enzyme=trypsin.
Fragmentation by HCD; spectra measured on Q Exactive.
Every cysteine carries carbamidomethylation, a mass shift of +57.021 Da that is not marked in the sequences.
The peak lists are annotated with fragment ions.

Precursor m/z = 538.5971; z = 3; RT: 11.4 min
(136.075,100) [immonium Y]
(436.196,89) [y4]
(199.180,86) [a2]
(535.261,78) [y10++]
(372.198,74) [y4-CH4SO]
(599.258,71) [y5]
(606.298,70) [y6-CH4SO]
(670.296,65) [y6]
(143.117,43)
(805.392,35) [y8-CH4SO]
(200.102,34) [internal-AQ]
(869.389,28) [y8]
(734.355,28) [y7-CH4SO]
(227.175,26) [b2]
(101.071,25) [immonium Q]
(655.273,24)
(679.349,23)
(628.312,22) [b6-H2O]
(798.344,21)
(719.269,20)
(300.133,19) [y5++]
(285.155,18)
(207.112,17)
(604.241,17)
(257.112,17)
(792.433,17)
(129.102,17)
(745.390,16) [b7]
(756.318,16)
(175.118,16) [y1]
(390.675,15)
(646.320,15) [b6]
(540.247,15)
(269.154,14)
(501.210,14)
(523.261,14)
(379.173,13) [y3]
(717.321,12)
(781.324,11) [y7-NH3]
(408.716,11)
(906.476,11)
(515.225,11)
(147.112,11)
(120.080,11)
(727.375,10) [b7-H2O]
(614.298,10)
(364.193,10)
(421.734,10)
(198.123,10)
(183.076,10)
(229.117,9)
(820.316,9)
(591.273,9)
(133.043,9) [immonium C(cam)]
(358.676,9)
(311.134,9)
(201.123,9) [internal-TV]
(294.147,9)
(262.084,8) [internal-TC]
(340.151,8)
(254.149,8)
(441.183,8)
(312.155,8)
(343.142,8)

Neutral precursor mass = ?
Taking the proton mass 1.00728 off the m/z and then multiplying by 3 gives 1612.769 Da.

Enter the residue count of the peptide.
15 amino acid residues.

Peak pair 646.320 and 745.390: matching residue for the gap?
The gap is 99.070, which matches valine (V), residue mass 99.068.

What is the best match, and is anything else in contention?
IIGTCTVAQAYGGM(+15.99)R, 99%

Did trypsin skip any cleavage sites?
The peptide contains none.

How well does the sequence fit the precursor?
Using the theoretical m/z of 538.5973, one obtains an error of -0.4 ppm.